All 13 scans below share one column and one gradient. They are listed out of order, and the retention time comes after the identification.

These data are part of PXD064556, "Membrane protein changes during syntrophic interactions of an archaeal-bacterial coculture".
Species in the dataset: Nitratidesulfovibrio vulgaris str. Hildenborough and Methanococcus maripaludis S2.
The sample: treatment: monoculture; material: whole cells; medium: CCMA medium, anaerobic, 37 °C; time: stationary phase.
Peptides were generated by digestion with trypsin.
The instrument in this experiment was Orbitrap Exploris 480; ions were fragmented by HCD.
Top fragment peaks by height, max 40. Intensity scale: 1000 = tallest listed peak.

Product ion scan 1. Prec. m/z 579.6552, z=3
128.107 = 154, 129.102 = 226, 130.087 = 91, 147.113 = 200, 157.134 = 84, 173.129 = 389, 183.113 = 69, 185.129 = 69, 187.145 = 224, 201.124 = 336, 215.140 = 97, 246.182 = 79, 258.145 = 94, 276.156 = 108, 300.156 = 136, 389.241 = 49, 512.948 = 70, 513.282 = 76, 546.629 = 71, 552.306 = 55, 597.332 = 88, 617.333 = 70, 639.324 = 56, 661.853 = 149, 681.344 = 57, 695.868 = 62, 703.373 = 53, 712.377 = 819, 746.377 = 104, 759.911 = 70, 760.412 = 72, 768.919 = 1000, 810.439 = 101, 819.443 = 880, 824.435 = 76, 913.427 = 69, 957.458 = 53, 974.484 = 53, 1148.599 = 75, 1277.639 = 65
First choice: VTITEIKRDEYLEK - 99%
What each peak is: 147.113 y1, 276.156 y2, 389.241 y3, 552.306 y4, 681.344 y5, 597.332 y9 2+, 661.853 y10 2+, 712.377 y11 2+, 768.919 y12 2+, 512.948 y12 3+, 819.443 y13 2+, 546.629 y13 3+, 201.124 b2, 129.102 y1-H2O, 130.087 y1-NH3, 258.145 y2-H2O, 703.373 y11-H2O 2+, 759.911 y12-H2O 2+, 760.412 y12-NH3 2+, 810.439 y13-H2O 2+, 183.113 b2-H2O, 173.129 a2, 187.145 int TI-CO, 215.140 int TI, 513.282 y12 3+ isotope
Recorded at 20.1 min

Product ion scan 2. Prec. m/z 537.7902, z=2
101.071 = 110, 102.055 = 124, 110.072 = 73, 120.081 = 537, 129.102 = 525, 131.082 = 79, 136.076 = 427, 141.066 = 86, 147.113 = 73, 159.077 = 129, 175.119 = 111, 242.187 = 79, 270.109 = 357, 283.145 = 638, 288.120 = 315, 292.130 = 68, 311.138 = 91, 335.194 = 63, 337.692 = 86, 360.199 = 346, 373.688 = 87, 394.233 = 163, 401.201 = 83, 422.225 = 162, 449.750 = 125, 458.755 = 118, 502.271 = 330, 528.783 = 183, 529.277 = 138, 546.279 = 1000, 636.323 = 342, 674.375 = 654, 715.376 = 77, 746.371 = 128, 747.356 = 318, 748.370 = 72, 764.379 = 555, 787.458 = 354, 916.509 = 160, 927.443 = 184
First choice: ASELKWGQR - 99%
What each peak is: 175.119 y1, 360.199 y3, 546.279 y4, 674.375 y5, 337.692 y5 2+, 787.458 y6, 394.233 y6 2+, 916.509 y7, 458.755 y7 2+, 502.271 y8 2+, 159.077 b2, 288.120 b3, 401.201 b4, 715.376 b6, 449.750 y7-H2O 2+, 141.066 b2-H2O, 270.109 b3-H2O, 131.082 a2, 528.783 precursor-H2O 2+, 529.277 precursor-NH3 2+, 242.187 int LK, 101.071 immonium Q, 102.055 immonium E
Probably co-isolated: FYQVDSSTK/2 at m/z 537.76, with 147.113 y1, 311.138 b2, 335.194 y3, 422.225 y4, 636.323 y6, 764.379 y7, 927.443 y8
Recorded at 14.7 min

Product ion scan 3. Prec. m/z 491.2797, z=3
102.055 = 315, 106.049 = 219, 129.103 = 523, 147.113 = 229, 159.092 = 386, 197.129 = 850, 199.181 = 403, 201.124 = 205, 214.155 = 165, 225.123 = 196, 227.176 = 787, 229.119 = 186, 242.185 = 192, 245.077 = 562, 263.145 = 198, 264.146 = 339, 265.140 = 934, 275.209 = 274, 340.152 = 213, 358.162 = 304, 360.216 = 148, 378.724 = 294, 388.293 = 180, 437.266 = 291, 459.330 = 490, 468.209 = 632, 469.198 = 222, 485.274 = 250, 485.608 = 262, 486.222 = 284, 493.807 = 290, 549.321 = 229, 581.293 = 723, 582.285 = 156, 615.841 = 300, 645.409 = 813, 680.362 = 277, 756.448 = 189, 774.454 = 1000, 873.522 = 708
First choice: QLDEIVEWALKK - 99%
What each peak is: 147.113 y1, 275.209 y2, 388.293 y3, 459.330 y4, 645.409 y5, 774.454 y6, 873.522 y7, 437.266 y7 2+, 493.807 y8 2+, 615.841 y10 2+, 486.222 b4, 129.103 y1-H2O, 756.448 y6-H2O, 378.724 y6-H2O 2+, 549.321 y9-H2O 2+, 225.123 b2-NH3, 340.152 b3-NH3, 468.209 b4-H2O, 469.198 b4-NH3, 581.293 b5-H2O, 582.285 b5-NH3, 680.362 b6-H2O, 214.155 a2, 485.274 precursor-H2O 3+, 201.124 int LD-CO, 229.119 int LD, 242.185 int LK, 245.077 int DE, 358.162 int LDE, 102.055 immonium E, 159.092 immonium W, 485.608 precursor-H2O 3+ isotope
Recorded at 37.2 min

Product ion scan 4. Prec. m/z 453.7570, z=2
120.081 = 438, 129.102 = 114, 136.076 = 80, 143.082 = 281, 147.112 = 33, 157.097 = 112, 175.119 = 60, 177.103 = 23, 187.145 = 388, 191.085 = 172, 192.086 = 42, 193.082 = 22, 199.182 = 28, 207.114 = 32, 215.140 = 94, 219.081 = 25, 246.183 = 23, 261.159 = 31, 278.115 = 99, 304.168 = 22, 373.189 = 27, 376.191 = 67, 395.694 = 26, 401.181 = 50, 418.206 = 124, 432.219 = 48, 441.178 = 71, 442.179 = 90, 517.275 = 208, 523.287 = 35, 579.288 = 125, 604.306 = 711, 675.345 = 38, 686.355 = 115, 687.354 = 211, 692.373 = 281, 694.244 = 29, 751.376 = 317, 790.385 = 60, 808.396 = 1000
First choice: TIIFNGNK - 99%
What each peak is: 147.112 y1, 261.159 y2, 432.219 y4, 579.288 y5, 692.373 y6, 215.140 b2, 129.102 y1-H2O, 675.345 y6-NH3, 187.145 a2, 120.081 immonium F
Probably co-isolated: VGFSVNER/2 at m/z 454.24, with 157.097 b2, 175.119 y1, 304.168 b3, 418.206 y3, 517.275 y4, 604.306 b6, 751.376 y6, 808.396 y7
Recorded at 17.6 min

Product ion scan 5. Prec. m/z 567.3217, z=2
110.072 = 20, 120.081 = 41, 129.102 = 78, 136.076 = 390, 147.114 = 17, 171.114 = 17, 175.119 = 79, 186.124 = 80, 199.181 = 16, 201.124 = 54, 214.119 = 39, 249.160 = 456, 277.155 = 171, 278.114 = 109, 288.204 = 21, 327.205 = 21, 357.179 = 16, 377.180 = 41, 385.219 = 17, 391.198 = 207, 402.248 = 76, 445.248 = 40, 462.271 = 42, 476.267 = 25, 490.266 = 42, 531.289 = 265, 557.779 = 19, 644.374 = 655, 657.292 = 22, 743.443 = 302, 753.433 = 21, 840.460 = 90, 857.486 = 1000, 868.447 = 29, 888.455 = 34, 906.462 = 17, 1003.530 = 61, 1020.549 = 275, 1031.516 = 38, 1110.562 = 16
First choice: IYNVIENIR - 99%
What each peak is: 175.119 y1, 288.204 y2, 402.248 y3, 531.289 y4, 644.374 y5, 743.443 y6, 857.486 y7, 1020.549 y8, 277.155 b2, 391.198 b3, 490.266 b4, 385.219 y3-NH3, 840.460 y7-NH3, 1003.530 y8-NH3, 249.160 a2, 462.271 a4, 186.124 int NV-CO, 214.119 int NV, 278.114 int YN, 327.205 int NVI, 357.179 int IEN, 377.180 int YNV, 136.076 immonium Y
Recorded at 28.4 min

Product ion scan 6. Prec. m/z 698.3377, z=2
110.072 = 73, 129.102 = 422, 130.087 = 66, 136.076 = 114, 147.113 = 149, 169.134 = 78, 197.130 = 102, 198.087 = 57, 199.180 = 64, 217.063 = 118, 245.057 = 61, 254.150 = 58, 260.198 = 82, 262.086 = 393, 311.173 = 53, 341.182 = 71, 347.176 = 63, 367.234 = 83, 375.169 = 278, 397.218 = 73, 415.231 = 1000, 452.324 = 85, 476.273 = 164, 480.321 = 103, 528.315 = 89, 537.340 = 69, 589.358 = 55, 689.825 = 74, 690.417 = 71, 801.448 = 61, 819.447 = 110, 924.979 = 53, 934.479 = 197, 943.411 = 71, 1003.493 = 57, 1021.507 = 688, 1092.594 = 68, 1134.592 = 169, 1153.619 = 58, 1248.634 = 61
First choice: M[Oxidation]NISDETISELK - 99%
What each peak is: 147.113 y1, 260.198 y2, 476.273 y4, 589.358 y5, 819.447 y7, 934.479 y8, 1021.507 y9, 1134.592 y10, 1248.634 y11, 262.086 b2, 375.169 b3, 129.102 y1-H2O, 130.087 y1-NH3, 1003.493 y9-H2O, 198.087 b2-CH4SO, 245.057 b2-NH3, 311.173 b3-CH4SO, 347.176 a3, 689.825 precursor-NH3 2+
Recorded at 24.7 min

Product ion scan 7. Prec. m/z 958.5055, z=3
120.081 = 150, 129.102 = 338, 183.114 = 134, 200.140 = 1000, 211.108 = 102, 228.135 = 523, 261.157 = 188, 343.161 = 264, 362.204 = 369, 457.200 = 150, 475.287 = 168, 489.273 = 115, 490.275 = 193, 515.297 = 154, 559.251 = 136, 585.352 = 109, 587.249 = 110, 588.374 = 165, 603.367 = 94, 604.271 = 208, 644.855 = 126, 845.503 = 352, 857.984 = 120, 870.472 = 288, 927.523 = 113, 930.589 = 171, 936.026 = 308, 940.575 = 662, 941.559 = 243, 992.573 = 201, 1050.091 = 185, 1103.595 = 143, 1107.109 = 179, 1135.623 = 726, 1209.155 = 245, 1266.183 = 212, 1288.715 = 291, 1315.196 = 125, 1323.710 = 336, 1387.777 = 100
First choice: NLDNFGNDLGVVDLVGKEEGSILITNK - 99%
What each peak is: 261.157 y2, 362.204 y3, 475.287 y4, 588.374 y5, 845.503 y8, 1103.595 y10, 1288.715 y12, 644.855 y12 2+, 1387.777 y13, 857.984 y16 2+, 936.026 y18 2+, 992.573 y19 2+, 1050.091 y20 2+, 1107.109 y21 2+, 1135.623 y22 2+, 1209.155 y23 2+, 1266.183 y24 2+, 1323.710 y25 2+, 228.135 b2, 343.161 b3, 457.200 b4, 604.271 b5, 129.102 y1-H2O, 927.523 y18-NH3 2+, 1315.196 y25-NH3 2+, 211.108 b2-NH3, 587.249 b5-NH3, 200.140 a2, 120.081 immonium F
Recorded at 43.8 min

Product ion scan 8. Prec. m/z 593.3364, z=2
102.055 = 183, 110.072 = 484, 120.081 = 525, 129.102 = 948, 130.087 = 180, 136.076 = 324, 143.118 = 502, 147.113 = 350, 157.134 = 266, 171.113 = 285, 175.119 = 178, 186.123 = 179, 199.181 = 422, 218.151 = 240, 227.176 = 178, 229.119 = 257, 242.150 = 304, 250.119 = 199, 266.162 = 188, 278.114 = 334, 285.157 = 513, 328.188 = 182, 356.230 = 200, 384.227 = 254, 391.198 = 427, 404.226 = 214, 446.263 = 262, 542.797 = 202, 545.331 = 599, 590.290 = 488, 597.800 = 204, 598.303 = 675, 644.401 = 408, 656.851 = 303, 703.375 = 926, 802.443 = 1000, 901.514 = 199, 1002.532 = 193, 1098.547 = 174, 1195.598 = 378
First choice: GLNVVLADTAGR - 99%
What each peak is: 175.119 y1, 404.226 y4, 590.290 y6, 703.375 y7, 802.443 y8, 901.514 y9, 171.113 b2, 285.157 b3, 384.227 b4, 143.118 a2, 356.230 a4
Recorded at 26.5 min

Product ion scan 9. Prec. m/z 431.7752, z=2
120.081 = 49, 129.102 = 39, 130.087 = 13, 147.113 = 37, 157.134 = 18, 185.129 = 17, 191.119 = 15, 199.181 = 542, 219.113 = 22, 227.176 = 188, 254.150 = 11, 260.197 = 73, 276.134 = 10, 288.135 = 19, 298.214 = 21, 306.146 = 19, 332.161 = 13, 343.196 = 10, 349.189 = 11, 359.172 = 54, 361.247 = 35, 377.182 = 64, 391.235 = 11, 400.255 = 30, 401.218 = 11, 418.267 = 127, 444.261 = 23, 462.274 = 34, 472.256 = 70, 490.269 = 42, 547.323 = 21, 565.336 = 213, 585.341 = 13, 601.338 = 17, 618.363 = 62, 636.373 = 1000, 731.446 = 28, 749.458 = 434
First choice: ILAFGTLK - 99%
What each peak is: 147.113 y1, 260.197 y2, 361.247 y3, 418.267 y4, 565.336 y5, 636.373 y6, 749.458 y7, 227.176 b2, 298.214 b3, 129.102 y1-H2O, 130.087 y1-NH3, 400.255 y4-H2O, 547.323 y5-H2O, 618.363 y6-H2O, 731.446 y7-H2O, 585.341 b6-H2O, 199.181 a2, 157.134 int LA-CO, 185.129 int LA, 191.119 int AF-CO, 219.113 int AF, 276.134 int AFG, 288.135 int FGT-H2O, 306.146 int FGT, 377.182 int AFGT, 120.081 immonium F
Recorded at 29.4 min

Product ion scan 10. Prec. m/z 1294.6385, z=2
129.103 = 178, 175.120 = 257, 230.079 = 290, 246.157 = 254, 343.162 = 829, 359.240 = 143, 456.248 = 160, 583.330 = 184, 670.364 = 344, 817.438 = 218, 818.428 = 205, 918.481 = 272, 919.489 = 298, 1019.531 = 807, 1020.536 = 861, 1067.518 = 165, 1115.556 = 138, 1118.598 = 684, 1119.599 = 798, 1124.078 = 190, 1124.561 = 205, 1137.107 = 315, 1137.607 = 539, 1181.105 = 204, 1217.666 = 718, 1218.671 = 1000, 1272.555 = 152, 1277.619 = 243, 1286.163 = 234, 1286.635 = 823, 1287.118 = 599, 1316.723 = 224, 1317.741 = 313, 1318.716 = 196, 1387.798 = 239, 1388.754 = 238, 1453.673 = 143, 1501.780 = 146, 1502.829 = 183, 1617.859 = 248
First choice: NDLLGTDNEDNAVVVTTFSSHIAR - 99%
What each peak is: 175.120 y1, 246.157 y2, 359.240 y3, 583.330 y5, 670.364 y6, 817.438 y7, 918.481 y8, 1019.531 y9, 1118.598 y10, 1217.666 y11, 1316.723 y12, 230.079 b2, 343.162 b3, 456.248 b4, 1272.555 b12, 919.489 y8 isotope, 1020.536 y9 isotope, 1119.599 y10 isotope, 1218.671 y11 isotope
Recorded at 34.0 min

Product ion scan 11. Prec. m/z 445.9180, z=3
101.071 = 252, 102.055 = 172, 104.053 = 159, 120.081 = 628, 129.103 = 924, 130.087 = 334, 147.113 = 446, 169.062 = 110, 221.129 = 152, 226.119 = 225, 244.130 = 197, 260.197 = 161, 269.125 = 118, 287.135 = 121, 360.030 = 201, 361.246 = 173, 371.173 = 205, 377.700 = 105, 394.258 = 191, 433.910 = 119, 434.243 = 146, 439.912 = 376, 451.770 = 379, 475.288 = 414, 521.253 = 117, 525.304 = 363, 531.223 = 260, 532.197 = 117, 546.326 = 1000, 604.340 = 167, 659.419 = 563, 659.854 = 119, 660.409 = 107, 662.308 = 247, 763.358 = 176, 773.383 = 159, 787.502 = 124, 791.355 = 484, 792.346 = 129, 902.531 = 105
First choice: QGTFDKLANTLK - 99%
What each peak is: 147.113 y1, 260.197 y2, 361.246 y3, 475.288 y4, 546.326 y5, 787.502 y7, 394.258 y7 2+, 902.531 y8, 451.770 y8 2+, 525.304 y9 2+, 604.340 y11 2+, 287.135 b3, 129.103 y1-H2O, 130.087 y1-NH3, 169.062 b2-NH3, 269.125 b3-H2O, 531.223 b5-H2O, 773.383 b7-NH3, 101.071 a1, 439.912 precursor-H2O 3+, 244.130 int DK, 120.081 immonium F
Recorded at 24.2 min

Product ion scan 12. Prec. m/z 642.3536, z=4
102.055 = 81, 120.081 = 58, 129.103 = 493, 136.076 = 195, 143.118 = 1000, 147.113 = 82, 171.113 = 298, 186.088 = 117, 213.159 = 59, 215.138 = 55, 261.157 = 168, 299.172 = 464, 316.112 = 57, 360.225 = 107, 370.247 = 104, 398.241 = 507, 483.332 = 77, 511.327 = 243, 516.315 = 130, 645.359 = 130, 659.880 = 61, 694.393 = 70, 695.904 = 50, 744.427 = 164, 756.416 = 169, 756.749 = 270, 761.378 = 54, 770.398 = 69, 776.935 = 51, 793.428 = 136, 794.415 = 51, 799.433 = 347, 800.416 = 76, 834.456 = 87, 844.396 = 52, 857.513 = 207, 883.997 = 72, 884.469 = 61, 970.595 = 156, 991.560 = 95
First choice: GIEGEVSKVDYAGYKIIVEGVVNK - 99%
What each peak is: 147.113 y1, 261.157 y2, 360.225 y3, 516.315 y5, 645.359 y6, 744.427 y7, 857.513 y8, 970.595 y9, 776.935 y14 2+, 834.456 y15 2+, 883.997 y16 2+, 991.560 y18 2+, 694.393 y19 3+, 756.416 y21 3+, 799.433 y22 3+, 171.113 b2, 800.416 b8, 129.103 y1-H2O, 143.118 a2, 213.159 int IV, 316.112 int EGE, 102.055 immonium E, 136.076 immonium Y, 756.749 y21 3+ isotope
Recorded at 35.3 min

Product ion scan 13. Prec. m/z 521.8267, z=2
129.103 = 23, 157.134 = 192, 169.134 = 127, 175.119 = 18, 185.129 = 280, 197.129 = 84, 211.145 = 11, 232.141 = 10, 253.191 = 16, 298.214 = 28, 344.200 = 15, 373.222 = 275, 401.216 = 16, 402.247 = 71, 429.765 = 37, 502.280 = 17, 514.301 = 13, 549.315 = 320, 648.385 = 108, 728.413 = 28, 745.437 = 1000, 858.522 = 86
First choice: AIIPVFGIGR - 99%
What each peak is: 175.119 y1, 232.141 y2, 402.247 y4, 549.315 y5, 648.385 y6, 745.437 y7, 373.222 y7 2+, 858.522 y8, 429.765 y8 2+, 185.129 b2, 298.214 b3, 728.413 y7-NH3, 157.134 a2, 169.134 int PV-CO, 197.129 int PV, 211.145 int IP, 344.200 int PVF, 514.301 int PVFGI
Recorded at 36.7 min